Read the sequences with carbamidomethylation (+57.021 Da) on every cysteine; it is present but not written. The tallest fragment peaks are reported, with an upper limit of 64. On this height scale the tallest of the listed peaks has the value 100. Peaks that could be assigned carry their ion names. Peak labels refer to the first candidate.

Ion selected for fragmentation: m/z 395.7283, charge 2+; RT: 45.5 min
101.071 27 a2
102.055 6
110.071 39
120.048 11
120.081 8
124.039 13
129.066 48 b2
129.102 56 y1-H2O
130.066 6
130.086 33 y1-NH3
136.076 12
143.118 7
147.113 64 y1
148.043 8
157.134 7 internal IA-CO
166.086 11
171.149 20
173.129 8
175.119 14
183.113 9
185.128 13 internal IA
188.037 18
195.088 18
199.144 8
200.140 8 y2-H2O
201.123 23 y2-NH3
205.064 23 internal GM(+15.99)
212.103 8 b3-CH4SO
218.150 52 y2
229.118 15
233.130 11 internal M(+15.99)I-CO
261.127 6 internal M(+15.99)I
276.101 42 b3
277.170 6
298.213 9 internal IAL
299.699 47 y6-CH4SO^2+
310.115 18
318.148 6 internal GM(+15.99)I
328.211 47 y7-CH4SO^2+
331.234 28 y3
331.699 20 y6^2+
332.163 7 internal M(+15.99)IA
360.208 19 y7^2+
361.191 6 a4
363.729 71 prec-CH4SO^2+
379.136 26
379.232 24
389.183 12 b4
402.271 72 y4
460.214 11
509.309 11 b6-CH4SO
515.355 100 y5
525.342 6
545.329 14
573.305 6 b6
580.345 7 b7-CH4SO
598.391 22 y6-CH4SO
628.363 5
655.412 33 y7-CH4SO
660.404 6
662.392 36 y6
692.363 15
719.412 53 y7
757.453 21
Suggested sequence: AGM(+15.99)IALAK
Probability correct: 99%
Formula: C34H63N9O10S | Calculated mass: 789.4419 Da | Bond coverage: 7 of 7 | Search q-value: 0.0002 | Order not fixed by the main ion series: none

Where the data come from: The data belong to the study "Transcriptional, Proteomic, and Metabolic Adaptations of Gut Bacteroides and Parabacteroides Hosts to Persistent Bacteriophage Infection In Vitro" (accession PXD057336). Proteolysis: trypsin. Fragmentation: HCD; instrument: Orbitrap Exploris 480.